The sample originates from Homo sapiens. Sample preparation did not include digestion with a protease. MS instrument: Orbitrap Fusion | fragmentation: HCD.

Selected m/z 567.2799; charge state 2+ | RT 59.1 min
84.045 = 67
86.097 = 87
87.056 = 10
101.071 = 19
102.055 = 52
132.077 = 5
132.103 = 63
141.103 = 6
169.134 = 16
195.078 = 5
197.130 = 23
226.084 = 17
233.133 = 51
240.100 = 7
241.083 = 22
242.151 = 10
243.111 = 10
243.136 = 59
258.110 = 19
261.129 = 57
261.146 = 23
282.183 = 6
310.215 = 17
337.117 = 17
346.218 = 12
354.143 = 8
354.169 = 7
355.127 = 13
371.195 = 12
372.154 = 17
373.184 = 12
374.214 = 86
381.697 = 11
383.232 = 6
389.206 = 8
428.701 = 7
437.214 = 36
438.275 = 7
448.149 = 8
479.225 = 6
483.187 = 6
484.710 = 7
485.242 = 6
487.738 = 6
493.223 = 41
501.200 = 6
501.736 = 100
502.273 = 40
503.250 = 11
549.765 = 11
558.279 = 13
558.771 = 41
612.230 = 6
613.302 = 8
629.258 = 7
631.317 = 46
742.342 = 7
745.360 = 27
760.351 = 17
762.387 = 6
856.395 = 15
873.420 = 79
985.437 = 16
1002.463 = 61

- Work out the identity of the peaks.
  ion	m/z
y1	132.10
y2	261.15
y3	389.21
y4	503.25
y6	760.35
b2	261.13
b3	374.21
b4	502.27
b5	631.32
b6	745.36
b7	873.42
b8	1002.46
y2-H2O	243.14
y3-H2O	371.20
y6-H2O	742.34
b2-CH4SO	197.13
b3-CH4SO	310.22
b4-CH4SO	438.28
b4-NH3	485.24
b5-H2O	613.30
b7-NH3	856.40
b8-NH3	985.44
a2	233.13
a3	346.22
precursor-H2O²⁺	558.28
precursor-NH3²⁺	558.77
internal-QE-H2O	240.10
internal-IQ	242.15
internal-NQ	243.11
internal-QE	258.11
internal-QEN-H2O	354.14
internal-QEN	372.15
internal-ENQE	501.20
immonium E-H2O	84.05
immonium L/I	86.10
immonium N	87.06
immonium Q	101.07
immonium E	102.06

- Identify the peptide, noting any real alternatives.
  - M[Oxidation]LIQENQEL (prob. 99%)

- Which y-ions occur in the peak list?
  y1, y2, y3, y4 and y6.